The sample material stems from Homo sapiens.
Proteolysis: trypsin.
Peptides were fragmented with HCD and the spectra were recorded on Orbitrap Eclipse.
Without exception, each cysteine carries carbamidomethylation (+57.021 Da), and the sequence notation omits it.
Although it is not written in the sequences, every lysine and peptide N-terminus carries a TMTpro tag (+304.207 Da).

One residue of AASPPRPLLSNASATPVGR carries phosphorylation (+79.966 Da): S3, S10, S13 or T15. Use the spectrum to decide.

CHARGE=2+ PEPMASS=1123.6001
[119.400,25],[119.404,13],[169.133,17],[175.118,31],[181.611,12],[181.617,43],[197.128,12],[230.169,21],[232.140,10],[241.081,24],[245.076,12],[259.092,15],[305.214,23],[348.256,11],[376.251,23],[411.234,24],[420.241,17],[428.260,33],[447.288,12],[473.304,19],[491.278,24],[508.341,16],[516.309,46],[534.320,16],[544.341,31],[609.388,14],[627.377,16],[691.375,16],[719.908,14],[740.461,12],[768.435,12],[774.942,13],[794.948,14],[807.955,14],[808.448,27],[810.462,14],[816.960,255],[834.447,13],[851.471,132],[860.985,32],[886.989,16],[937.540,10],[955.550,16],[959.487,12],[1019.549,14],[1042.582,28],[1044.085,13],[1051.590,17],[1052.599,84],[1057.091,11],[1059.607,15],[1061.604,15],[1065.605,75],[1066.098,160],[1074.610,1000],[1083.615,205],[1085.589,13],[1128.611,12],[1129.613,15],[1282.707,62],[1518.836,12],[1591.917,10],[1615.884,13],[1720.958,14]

The evidence from y14²⁺ at 719.908, y16²⁺ at 816.960 and y13 at 1282.707 fits S3 and not S10. Checked against y14²⁺ at 719.908, y16²⁺ at 816.960 and y13 at 1282.707: S3 fits, no fit for S13. Take y14²⁺ at 719.908, y16²⁺ at 816.960 and y13 at 1282.707: this evidence fits S3 and not T15. The answer is S3, corresponding to AAS[+79.9663]PPRPLLSNASATPVGR.

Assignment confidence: 0.99
Ion assignments: 169.133: internal PV-CO | 175.118: y1 | 197.128: internal PV | 232.140: y2 | 305.214: intact tag | 348.256: a1 | 376.251: b1 | 411.234: y4-NH3 | 428.260: y4 | 447.288: b2 | 516.309: b3-H3PO4 | 719.908: y14²⁺ | 768.435: y15²⁺ | 774.942: b13-H3PO4²⁺ | 807.955: y16-H2O²⁺ | 808.448: y16-NH3²⁺ | 810.462: b14-H3PO4²⁺ | 816.960: y16²⁺ | 851.471: y17-H3PO4²⁺ | 860.985: b15-H3PO4²⁺ | 886.989: y18-H3PO4²⁺ | 959.487: y10 | 1074.610: precursor-H3PO4²⁺ | 1282.707: y13 | 1518.836: y15-NH3 | 1615.884: y16-NH3 | 1720.958: b15-H3PO4